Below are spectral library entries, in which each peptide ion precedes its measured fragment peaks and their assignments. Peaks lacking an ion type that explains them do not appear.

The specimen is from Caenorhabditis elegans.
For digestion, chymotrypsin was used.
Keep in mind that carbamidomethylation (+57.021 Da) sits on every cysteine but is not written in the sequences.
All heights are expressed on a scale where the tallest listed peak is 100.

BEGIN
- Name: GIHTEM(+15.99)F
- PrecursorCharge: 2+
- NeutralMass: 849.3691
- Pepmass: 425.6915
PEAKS
110.072=40 (imm H)
120.081=96 (imm F)
143.118=76 (a2)
166.087=42 (y1)
171.113=7 (b2)
213.087=7 (internal-TE-18)
221.104=9 (internal-HT-18)
231.098=8 (internal-TE)
239.114=28 (internal-HT)
249.124=18 (y2-64)
290.162=27 (b3-18)
308.172=41 (b3)
350.147=7 (internal-HTE-18)
368.157=12 (internal-HTE)
391.209=18 (b4-18)
409.221=19 (b4)
479.214=21 (y4-64)
510.268=13 (a5)
520.252=33 (b5-18)
538.263=39 (b5)
616.274=80 (y5-64)
621.300=100 (b6-64)
685.300=6 (b6)
END
Probability correct: 99%